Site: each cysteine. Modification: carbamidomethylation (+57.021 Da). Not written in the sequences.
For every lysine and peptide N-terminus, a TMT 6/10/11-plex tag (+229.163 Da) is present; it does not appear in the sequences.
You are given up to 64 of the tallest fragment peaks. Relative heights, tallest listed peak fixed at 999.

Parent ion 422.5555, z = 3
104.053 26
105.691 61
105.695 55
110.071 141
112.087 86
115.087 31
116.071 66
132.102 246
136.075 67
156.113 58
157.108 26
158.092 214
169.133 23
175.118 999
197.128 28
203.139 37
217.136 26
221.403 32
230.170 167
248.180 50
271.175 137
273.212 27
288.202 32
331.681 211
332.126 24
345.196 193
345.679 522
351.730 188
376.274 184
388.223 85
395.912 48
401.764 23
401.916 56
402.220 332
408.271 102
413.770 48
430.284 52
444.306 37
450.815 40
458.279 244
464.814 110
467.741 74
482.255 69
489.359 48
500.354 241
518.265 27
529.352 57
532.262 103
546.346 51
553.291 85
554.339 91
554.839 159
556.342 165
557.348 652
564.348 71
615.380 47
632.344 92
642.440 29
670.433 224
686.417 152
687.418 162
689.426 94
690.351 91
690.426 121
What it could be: {"HDAHLMEAL": "firm"}
Modified residues: only the fixed ones
Monoisotopic mass: 1264.6437 Da
Precursor mass error: +0.8 ppm
Bond coverage: 7 of 8
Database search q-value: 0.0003
Termini: one end was not made by the enzyme
Ion assignments:
- 132.102: y1
- 203.139: y2
- 482.255: b2
- 553.291: b3
- 690.351: b4
- 345.679: b4^2
- 402.220: b5^2
- 467.741: b6^2
- 532.262: b7^2
- 332.126: internal-MEA
- 104.053: Imm-M
- 110.071: Imm-H
- 230.170: tag ion

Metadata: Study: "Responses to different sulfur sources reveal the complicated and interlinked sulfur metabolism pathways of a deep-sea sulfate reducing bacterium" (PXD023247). Sample: Oceanidesulfovibrio marinus. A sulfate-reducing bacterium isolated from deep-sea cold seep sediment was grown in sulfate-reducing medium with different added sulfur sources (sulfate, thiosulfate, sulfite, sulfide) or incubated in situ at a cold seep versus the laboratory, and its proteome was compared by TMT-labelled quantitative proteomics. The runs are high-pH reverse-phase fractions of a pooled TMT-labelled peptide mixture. Recorded for this sample: run type: fraction series; strain: CS1; material: cells. Peptides were generated by digestion with trypsin. The fragmentation method was HCD, and the measurements were made on Q Exactive Plus.